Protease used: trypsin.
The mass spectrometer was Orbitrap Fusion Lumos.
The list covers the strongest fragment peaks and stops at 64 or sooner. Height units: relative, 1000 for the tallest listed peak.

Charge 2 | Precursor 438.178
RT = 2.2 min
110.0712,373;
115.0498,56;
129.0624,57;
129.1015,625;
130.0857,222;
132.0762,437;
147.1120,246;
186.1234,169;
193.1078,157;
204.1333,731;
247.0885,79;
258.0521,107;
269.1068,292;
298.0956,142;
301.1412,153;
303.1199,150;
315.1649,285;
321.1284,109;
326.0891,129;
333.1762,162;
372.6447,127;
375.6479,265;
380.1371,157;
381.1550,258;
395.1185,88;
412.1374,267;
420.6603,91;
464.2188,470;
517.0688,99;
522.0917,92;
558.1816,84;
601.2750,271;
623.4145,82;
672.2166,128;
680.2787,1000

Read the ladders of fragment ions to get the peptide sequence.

In neutral form, the 2+ precursor at m/z 438.178 has a mass of 874.341 Da.

In the y series, reading runs from the C-terminus and begins at water plus a proton (19.018):
y1 147.1120: +128.0942 = K
y2 204.1333: +57.0213 = G
y3 333.1762: +129.0429 = E
y4 464.2188: +131.0426 = M
y5 601.2750: +137.0562 = H
Remainder from the last y ion to MH+: 274.07 = a gap, perhaps C(+57.02) + N

b ions read from the N-terminal end; the starting point is a proton (1.007):
b? 412.1374: +411.1301 = residues left unassigned
b? 672.2166: +260.0792 = a gap, perhaps E + M
Whole peptide (MH+, less water) minus the last b ion: 185.12 = a gap, perhaps G + K

Reading, N- to C-terminus: [gap 274.07]HMEGK (unresolved stretches are given as masses).

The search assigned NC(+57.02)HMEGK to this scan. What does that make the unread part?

- NC(+57.02): calculated 274.074, observed 274.07
Its calculated mass is 874.343 Da, and the precursor gives 874.341.

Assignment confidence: 0.99
Peak annotations:
147.11 y1
204.13 y2
333.18 y3
464.22 y4
601.28 y5
301.14 y5^2
381.16 y6^2
412.14 b3
672.22 b5
129.10 y1-18
130.09 y1-17
186.12 y2-18
315.16 y3-18
372.64 y6-17^2
258.05 b2-17
395.12 b3-17
247.09 a2
269.11 int HM
298.10 int C(+57.02)H
558.18 int C(+57.02)HME
110.07 H immonium